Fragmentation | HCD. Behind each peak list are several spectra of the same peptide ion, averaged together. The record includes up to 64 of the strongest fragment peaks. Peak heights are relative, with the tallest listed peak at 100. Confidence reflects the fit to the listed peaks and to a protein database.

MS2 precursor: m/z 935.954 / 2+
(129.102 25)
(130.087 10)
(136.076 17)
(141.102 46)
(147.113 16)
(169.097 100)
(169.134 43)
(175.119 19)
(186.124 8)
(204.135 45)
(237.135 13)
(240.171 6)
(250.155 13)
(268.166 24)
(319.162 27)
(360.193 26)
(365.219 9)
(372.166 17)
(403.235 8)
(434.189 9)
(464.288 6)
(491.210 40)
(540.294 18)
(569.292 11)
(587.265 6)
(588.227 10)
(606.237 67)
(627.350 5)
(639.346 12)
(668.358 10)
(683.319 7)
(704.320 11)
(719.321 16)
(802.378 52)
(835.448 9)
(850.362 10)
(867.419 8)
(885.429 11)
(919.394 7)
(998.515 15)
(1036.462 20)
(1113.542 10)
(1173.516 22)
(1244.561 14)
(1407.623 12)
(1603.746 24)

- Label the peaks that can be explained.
  147.113 (y(1)); 204.135 (y(2)); 319.162 (y(3)); 434.189 (y(4)); 491.210 (y(5)); 606.237 (y(6)); 719.321 (y(7)); 850.362 (y(8)); 1036.462 (y(10)); 1173.516 (y(11)); 587.265 (y(11)++); 1244.561 (y(12)); 1407.623 (y(13)); 704.320 (y(13)++); 1603.746 (y(15)); 802.378 (y(15)++); 169.097 (b(2)); 268.166 (b(3)); 365.219 (b(4)); 464.288 (b(5)); 627.350 (b(6)); 835.448 (b(8)); 129.102 (y(1)-H2O); 130.087 (y(1)-NH3); 186.124 (y(2)-H2O); 588.227 (y(6)-H2O); 250.155 (b(3)-H2O); 141.102 (a(2)); 240.171 (a(3)); 237.135 (int HV); 360.193 (int PVY); 372.166 (int YAH); 136.076 (Imm-Y)

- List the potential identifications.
  * APVPVYAHVSMIN[+0.9840]GDDGK [near certain, 99%]